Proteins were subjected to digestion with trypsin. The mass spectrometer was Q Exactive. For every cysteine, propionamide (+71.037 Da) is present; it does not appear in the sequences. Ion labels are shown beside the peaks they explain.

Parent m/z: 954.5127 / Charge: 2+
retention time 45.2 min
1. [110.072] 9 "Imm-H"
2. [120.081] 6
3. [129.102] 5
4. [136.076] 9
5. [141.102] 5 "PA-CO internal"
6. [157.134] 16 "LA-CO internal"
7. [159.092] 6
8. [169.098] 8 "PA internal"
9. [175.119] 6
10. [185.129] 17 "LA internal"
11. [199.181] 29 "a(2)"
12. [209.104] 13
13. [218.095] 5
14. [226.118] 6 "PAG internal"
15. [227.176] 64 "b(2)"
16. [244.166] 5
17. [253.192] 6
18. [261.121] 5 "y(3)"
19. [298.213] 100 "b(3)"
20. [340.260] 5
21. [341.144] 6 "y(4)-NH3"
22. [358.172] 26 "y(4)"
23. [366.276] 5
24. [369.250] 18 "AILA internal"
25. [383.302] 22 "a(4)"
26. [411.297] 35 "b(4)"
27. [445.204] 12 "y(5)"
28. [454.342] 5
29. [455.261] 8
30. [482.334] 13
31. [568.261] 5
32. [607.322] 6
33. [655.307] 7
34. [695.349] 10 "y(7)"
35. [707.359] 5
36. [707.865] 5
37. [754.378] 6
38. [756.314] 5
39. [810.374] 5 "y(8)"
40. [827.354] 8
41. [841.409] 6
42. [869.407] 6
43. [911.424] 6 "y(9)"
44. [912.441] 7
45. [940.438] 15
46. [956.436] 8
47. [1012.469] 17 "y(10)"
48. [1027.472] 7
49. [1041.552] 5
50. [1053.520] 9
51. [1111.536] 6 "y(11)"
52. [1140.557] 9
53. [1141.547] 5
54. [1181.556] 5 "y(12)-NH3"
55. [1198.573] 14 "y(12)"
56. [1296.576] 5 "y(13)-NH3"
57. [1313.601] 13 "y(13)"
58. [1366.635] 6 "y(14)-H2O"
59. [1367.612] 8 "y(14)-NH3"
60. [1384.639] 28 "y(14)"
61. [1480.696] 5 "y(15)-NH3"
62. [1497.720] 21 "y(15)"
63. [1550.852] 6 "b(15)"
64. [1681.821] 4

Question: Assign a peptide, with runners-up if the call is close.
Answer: ILAILADSVTTDHISPAGN
Conf.: 99%

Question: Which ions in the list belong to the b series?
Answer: b2, b3, b4 and b15.

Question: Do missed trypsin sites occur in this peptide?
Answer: None.